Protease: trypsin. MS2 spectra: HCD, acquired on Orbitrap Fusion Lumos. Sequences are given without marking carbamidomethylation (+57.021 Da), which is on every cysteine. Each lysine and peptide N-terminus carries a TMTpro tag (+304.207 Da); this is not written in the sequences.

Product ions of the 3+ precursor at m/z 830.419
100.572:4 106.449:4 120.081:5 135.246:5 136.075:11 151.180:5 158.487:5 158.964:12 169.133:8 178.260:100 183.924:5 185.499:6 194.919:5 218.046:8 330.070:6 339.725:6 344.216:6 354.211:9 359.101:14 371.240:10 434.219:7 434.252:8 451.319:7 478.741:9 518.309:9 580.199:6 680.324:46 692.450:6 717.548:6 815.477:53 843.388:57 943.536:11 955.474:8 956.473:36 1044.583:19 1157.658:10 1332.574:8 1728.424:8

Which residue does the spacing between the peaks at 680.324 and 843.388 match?
Observed difference: 163.064. Matching residue: tyrosine (Y). Residue mass: 163.063.

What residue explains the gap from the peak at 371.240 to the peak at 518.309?
The peaks are 147.069 apart, matching phenylalanine (F) with residue mass 147.068.

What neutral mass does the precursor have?
Mass (neutral) 2488.235 Da, computed as (m/z − 1.00728) × 3.

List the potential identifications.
{"EMDYICSELTQPVTFPVR": "99%"}

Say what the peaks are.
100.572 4 ?
106.449 4 ?
120.081 5 immonium F
135.246 5 ?
136.075 11 immonium Y
151.180 5 ?
158.487 5 ?
158.964 12 ?
169.133 8 ?
178.260 100 ?
183.924 5 ?
185.499 6 ?
194.919 5 ?
218.046 8 ?
330.070 6 ?
339.725 6 ?
344.216 6 ?
354.211 9 y3-NH3
359.101 14 ?
371.240 10 y3
434.219 7 ?
434.252 8 b1
451.319 7 ?
478.741 9 ?
518.309 9 y4
580.199 6 ?
680.324 46 b3
692.450 6 ?
717.548 6 ?
815.477 53 y7
843.388 57 b4
943.536 11 y8
955.474 8 ?
956.473 36 b5
1044.583 19 y9
1157.658 10 y10
1332.574 8 b8
1728.424 8 ?

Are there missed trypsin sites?
Missed sites: 0.

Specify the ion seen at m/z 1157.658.
The peak at m/z 1157.658 is assigned to y10, which represents the last 10 residues (LTQPVTFPVR), charge 1+.

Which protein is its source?
Protein FAM151B (Fam151b, D3YUE4), residues 187 to 204.